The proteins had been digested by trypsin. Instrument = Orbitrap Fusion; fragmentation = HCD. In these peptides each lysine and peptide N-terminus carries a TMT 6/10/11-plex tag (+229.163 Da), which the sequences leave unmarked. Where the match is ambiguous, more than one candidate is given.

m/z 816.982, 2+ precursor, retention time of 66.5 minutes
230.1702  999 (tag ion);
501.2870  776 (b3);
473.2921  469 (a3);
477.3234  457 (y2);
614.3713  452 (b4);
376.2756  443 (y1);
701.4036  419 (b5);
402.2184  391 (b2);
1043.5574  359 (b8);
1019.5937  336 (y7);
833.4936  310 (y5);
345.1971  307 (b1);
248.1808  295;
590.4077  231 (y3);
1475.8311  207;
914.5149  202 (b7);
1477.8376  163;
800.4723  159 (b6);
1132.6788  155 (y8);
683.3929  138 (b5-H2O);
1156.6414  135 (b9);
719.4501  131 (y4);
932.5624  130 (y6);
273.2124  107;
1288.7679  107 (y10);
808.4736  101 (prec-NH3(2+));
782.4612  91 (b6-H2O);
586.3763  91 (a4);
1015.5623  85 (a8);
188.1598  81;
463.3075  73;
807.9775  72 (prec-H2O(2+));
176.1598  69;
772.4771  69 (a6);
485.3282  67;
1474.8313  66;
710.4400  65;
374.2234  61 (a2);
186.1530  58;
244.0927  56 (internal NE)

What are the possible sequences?
DGVISVNEITK (confidence 0.99)

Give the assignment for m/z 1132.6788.
The ion y8 gives the peak at m/z 1132.6788; it corresponds to the last 8 residues (ISVNEITK), charge 1+.

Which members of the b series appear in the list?
b1, b2, b3, b4, b5, b6, b7, b8 and b9.